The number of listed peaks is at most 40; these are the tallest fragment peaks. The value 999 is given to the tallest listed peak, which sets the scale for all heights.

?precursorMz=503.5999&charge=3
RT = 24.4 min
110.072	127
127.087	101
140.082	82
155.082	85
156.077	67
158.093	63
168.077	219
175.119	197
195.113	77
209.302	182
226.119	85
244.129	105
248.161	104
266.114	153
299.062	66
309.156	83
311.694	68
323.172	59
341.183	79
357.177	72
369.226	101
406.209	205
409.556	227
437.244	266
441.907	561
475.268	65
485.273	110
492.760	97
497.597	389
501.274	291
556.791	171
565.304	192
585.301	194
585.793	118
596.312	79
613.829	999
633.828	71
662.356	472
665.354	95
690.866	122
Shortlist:
1. QGPPQQGGHPRPPR (firm, 99%)
Calculated mass: 1507.7756 Da; Taxon: Homo sapiens; Residues whose order the peaks leave open: G7-H9, P10-R11
Fragment matches:
110.072: immonium H
127.087: internal GP-CO
155.082: internal GP
158.093: a2
168.077: b2-H2O
175.119: y1
195.113: internal PP
226.119: internal PQ
266.114: b3-NH3
311.694: y5++
323.172: internal PPQ
369.226: y3
409.556: y11+++
437.244: y8++
441.907: y12+++
492.760: y9-NH3++
497.597: prec-H2O+++
501.274: y9++
556.791: y10-NH3++
565.304: y10++
613.829: y11++
662.356: y12++
690.866: y13++

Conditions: Origin (species): Homo sapiens. Sample conditions: material: stimulated saliva; extract: LysC and trypsin digest; method: nano-LC C18 reversed phase, Q Exactive HF, top12 DDA HCD. Fragmentation by HCD.